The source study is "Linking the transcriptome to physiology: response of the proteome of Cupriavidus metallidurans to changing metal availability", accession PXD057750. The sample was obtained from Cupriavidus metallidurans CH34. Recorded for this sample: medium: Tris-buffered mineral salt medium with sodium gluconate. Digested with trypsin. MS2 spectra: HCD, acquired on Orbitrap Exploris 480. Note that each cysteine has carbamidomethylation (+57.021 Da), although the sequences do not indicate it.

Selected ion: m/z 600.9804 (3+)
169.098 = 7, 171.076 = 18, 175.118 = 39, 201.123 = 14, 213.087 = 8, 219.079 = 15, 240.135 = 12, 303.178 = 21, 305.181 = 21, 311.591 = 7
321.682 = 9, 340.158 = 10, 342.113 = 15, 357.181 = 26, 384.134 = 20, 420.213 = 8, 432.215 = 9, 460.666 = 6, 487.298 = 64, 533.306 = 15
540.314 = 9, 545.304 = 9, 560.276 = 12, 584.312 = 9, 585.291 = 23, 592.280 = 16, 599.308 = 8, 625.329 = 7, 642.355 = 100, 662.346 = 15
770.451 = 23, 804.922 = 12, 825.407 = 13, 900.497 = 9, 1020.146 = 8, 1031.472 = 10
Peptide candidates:
- KGSGPLSM(+15.99)QEKPIEQR - probable
Calculated monoisotopic mass: 1799.9200 Da | Intensity explained: 41% | Bonds covered: 7 of 15 | Organism: Cupriavidus metallidurans | Precursor neutral mass: 1799.919 Da | Residues the ladder does not order: K1-L6, S7-E10
Assigned peaks: 169.098 is b2-NH3; 175.118 is y1; 201.123 is int LS; 303.178 is y2; 321.682 is y5++; 432.215 is y3; 540.314 is b6; 545.304 is y4; 625.329 is y5-NH3; 642.355 is y5; 770.451 is y6; 1031.472 is b10